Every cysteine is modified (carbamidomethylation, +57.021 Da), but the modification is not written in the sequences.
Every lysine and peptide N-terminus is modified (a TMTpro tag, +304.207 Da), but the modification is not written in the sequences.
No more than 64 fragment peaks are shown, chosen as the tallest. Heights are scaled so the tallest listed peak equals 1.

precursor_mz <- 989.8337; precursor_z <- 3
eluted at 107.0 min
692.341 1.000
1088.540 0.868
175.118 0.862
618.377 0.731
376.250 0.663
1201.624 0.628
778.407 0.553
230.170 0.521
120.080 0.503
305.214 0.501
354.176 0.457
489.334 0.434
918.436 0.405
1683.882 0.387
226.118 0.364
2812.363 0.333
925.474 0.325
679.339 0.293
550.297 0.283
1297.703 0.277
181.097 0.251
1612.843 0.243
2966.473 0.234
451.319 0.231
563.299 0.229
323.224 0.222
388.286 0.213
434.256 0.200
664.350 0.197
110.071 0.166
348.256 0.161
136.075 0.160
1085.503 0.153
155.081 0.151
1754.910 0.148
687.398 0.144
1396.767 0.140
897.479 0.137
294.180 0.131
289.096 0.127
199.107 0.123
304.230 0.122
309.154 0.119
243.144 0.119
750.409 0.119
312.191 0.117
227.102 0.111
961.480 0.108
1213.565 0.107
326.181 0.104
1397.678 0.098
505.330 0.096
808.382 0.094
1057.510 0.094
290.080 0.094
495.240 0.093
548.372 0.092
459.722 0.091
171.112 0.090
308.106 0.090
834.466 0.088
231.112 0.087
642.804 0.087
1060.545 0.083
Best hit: ALECFCQAASEVGKEEFLDR [secure, 99%]
Explained intensity: 44%
Protein: Nuclear pore complex protein Nup160 (Nup160, Q9Z0W3)
Ions assigned: 175.118 (y1), 618.377 (b3), 376.250 (b1), 778.407 (b4), 120.080 (imm. F), 305.214 (whole tag), 489.334 (b2), 1683.882 (y12), 925.474 (b5), 679.339 (y5), 550.297 (y4), 1297.703 (y8), 1612.843 (y11), 348.256 (a1), 1085.503 (b6), 1754.910 (y13), 1396.767 (y9), 897.479 (a5), 750.409 (a4), 1213.565 (b7), 808.382 (y6), 1057.510 (a6)

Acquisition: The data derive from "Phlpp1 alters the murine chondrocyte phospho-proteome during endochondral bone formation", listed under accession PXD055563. The analysed material came from Mus musculus. Experimental condition: material: chondrocytes; extract: total protein (unenriched); fraction: 01. enzyme=trypsin. The mass spectrometer used for acquisition was Orbitrap Fusion Lumos.